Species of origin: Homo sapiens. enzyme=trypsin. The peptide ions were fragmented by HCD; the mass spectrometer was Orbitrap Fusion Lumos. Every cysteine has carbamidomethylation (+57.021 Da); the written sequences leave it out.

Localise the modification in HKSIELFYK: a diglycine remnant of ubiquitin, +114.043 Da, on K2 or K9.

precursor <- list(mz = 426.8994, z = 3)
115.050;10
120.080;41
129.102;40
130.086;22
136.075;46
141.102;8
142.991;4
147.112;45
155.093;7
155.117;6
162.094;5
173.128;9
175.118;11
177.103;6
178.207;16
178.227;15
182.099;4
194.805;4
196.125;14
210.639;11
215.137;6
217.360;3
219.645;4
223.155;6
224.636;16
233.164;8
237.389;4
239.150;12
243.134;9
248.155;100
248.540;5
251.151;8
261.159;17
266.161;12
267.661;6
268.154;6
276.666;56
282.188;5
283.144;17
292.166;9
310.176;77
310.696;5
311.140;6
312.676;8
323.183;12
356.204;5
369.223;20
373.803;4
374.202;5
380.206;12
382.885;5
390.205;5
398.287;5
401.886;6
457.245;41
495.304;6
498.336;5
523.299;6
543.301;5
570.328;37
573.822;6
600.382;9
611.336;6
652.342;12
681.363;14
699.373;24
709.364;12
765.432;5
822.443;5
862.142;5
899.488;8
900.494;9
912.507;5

The location is K2: HK(gg)SIELFYK. y1+ at 147.112, y2+ at 310.176 and y3+ at 457.245 can be matched with the modification on K2, but not with it on K9.

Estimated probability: 0.99
Identified fragments: 120.080: F immonium, 129.102: y1-H2O+, 130.086: y1-NH3+, 136.075: Y immonium, 147.112: y1+, 292.166: y2-H2O+, 310.176: y2+, 380.206: b2+, 390.205: internal-ELF, 457.245: y3+, 570.328: y4+, 681.363: y5-H2O+, 699.373: y5+, 709.364: b5+, 822.443: b6+, 899.488: y7+, 900.494: y7+ 13C